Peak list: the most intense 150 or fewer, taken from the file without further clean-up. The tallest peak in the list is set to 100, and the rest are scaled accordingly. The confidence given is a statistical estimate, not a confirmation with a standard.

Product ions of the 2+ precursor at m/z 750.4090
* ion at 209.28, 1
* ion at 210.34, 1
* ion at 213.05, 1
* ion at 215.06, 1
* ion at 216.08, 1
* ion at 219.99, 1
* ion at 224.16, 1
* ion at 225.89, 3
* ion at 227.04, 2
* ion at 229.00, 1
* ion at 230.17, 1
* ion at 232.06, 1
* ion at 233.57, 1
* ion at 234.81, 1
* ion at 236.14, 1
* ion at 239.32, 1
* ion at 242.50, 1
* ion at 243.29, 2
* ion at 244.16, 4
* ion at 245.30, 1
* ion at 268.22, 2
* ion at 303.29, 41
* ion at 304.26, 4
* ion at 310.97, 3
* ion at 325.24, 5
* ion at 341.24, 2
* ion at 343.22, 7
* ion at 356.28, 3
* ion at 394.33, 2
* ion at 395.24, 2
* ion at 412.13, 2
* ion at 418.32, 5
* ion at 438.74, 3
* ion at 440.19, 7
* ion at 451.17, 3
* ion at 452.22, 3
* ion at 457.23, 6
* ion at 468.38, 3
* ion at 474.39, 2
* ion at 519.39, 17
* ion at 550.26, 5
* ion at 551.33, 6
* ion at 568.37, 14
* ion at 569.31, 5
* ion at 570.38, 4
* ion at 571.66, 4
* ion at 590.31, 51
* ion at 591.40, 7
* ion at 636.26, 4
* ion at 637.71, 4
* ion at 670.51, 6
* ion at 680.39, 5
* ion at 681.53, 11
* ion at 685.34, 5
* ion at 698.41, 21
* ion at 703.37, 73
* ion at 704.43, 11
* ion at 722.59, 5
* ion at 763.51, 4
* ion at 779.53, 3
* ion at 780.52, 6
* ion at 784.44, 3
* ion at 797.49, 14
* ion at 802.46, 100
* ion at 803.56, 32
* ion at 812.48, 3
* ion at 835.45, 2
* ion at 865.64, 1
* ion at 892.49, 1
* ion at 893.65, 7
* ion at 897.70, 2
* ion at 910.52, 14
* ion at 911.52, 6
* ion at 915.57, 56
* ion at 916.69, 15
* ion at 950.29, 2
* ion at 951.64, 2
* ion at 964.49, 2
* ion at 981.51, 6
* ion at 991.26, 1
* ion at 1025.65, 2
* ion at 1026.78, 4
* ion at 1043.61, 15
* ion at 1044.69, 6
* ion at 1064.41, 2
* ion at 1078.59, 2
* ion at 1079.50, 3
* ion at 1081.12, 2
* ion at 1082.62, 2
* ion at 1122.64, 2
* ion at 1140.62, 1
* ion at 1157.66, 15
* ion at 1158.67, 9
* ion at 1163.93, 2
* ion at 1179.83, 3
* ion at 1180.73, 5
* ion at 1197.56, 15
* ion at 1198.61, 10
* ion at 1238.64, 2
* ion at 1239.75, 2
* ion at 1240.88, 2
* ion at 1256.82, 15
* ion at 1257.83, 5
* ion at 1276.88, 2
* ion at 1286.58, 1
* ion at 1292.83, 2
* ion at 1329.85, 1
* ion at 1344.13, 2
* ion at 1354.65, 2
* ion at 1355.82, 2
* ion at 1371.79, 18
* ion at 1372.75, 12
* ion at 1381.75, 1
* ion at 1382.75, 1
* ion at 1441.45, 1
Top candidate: KDVNQIVIATDAGR 99%
Mods: none
Chemical formula: C63H110N20O22
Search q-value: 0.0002
Source protein: DNA topoisomerase 3 (topB, P96583)
Protein positions: 95-108
Species: Bacillus subtilis
Observed mass: 1498.803 Da
Peak assignments:
802.46  y8
703.37  y7
915.57  y9
590.31  y6
303.29  y3
803.56  y8 13C
698.41  b6
1371.79  y13
519.39  y5
1256.82  y12
1043.61  y10
916.69  y9 13C
1197.56  b11
1157.66  y11
910.52  b8
568.37  b5-17
797.49  b7
1372.75  y13 13C
704.43  y7 13C
1198.61  b11 13C
1158.67  y11 13C
440.19  b4-17
343.22  b3
591.40  y6 13C
780.52  b7-17
457.23  b4
670.51  a6
1044.69  y10 13C
911.52  b8 13C
981.51  b9
569.31  b5-17 13C
325.24  b3-18
418.32  y4
680.39  b6-18
1180.73  b11-17
1257.83  y12 13C
685.34  y7-18
244.16  b2
784.44  y8-18
779.53  b7-18
1239.75  y12-17
964.49  b9-17
1240.88  y12-17 13C

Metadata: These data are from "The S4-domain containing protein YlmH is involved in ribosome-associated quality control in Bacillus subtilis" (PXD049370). Species: Bacillus subtilis subsp. subtilis str. 168. The sample: strain: 168; material: cells; medium: LB; extract: anti-FLAG affinity pull-down, in-gel tryptic digest. Proteins were cut into peptides with trypsin. Measured on Q Exactive Plus. Fragment tolerance: 0.5 m/z.